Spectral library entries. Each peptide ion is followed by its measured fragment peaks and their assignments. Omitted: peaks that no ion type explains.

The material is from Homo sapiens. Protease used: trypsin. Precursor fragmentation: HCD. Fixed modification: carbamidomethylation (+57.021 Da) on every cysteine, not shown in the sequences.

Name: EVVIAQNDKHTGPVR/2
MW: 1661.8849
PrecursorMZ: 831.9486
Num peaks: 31
175.119 14 y1
185.165 4 int VI-CO
201.123 20 a2
211.107 4 b2-H2O
213.160 4 int VI
229.118 59 b2
310.175 15 b3-H2O
328.187 67 b3
371.239 5 y3
428.261 22 y4
429.171 3 int AQND
441.270 16 b4
512.310 4 b5
529.306 24 y5
576.298 6 y10^2
611.817 35 y11^2
659.853 4 y12-NH3^2
666.370 37 y6
668.360 40 y12^2
717.892 41 y13^2
794.462 30 y7
822.944 59 parent-H2O^2
823.443 100 parent-NH3^2
909.486 17 y8
1006.501 4 y9-NH3
1023.526 33 y9
1116.583 12 b10-H2O
1134.575 10 b10
1151.592 35 y10
1222.628 72 y11
1335.704 24 y12
Certainty: very high, 99%

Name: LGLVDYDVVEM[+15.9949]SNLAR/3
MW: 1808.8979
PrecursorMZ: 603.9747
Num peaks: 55
136.076 21 imm(Y)
143.118 11 a2
158.093 5 y1-NH3
171.113 18 b2
171.150 5 int VV-CO
175.120 36 y1
185.165 7 int LV-CO
187.108 13 int VD-CO
199.145 5 int VV
202.083 7 int SN
213.161 5 int LV
215.104 11 int VD
246.157 41 y2
251.104 21 int DY-CO
259.074 22 int EM[+15.9949]-H2O
270.182 13 int GLV
277.087 6 int EM[+15.9949]
279.098 24 int DY
284.197 34 b3
314.171 6 int DVV
315.168 7 int SNL
328.188 7 int LVD
355.273 11 a4
358.145 6 int VEM[+15.9949]-H2O
359.241 24 y3
376.155 4 int VEM[+15.9949]
378.169 10 int VDY
383.267 13 b4
385.210 11 int GLVD
394.126 35 int DYD
456.260 5 y4-NH3
470.298 4 a5
473.284 34 y4
480.284 8 b5-H2O
493.194 21 int VDYD
498.295 13 b5
542.309 8 y5-H2O
543.294 10 y5-NH3
560.318 99 y5
643.354 69 y6-CH4SO
661.354 7 b6
690.332 9 y6-NH3
707.353 61 y6
758.374 7 b7-H2O
772.398 100 y7-CH4SO
776.384 40 b7
818.386 18 y7-H2O
819.376 7 y7-NH3
836.396 65 y7
857.444 5 b8-H2O
871.466 30 y8-CH4SO
875.455 20 b8
935.464 26 y8
1034.530 3 y9
1085.560 8 b10-H2O
Certainty: very high, 99%

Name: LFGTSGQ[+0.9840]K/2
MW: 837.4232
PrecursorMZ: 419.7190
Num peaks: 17
60.045 1 imm(S)
74.061 2 imm(T)
84.081 8 imm(K-NH3)
86.097 100 imm(L/I)
120.081 69 imm(F)
129.103 12 y1-H2O
130.087 6 y1-NH3
147.114 9 y1
159.076 1 int GT
233.165 36 a2
261.161 5 b2
276.157 2 y2
333.179 6 y3
521.261 5 y5
560.269 7 y6-H2O
578.279 46 y6
725.348 24 y7
Certainty: very high, 99%